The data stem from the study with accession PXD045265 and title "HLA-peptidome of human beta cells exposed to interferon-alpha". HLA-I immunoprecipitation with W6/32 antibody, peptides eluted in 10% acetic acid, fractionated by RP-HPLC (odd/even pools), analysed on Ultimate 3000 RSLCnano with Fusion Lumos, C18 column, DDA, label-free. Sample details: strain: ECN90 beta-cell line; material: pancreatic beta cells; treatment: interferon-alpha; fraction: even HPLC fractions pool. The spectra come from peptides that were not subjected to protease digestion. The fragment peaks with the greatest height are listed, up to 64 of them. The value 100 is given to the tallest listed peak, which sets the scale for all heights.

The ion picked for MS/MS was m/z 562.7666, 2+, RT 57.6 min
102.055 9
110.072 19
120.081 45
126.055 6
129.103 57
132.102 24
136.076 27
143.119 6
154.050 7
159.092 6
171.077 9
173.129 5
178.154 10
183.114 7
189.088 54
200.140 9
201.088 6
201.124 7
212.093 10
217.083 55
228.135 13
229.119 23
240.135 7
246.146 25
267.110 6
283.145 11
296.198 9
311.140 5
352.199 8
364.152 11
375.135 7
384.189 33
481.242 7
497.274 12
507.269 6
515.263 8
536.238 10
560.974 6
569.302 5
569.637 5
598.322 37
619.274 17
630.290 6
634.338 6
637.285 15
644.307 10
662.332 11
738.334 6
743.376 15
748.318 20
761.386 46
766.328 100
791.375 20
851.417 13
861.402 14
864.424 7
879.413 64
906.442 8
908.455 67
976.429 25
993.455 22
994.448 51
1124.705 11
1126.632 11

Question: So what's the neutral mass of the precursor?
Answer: 1123.519 Da, found by subtracting 1.00728 from the m/z and multiplying the difference by 2.

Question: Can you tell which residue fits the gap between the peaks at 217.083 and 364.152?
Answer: Delta = 147.069; match: phenylalanine (F) (residue mass 147.068).

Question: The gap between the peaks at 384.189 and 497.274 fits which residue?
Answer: The separation is 113.085, consistent with leucine or isoleucine (L/I) at residue mass 113.084.

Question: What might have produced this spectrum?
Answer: SEFYTLHEV
Assignment confidence: 99%

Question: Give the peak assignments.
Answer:
384.19  y3 +HEV
497.27  y4 +L
598.32  y5 +T
761.39  y6 +Y
908.46  y7 +F
217.08  b2 +SE
364.15  b3 +F
229.12  y2-H2O
240.14  y4-H2O 2+
743.38  y6-H2O
189.09  a2
352.20  internal-TLH
481.24  internal-TLHE
515.26  internal-YTLH
102.06  immonium E
110.07  immonium H
120.08  immonium F
136.08  immonium Y

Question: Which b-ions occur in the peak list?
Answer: b2 and b3.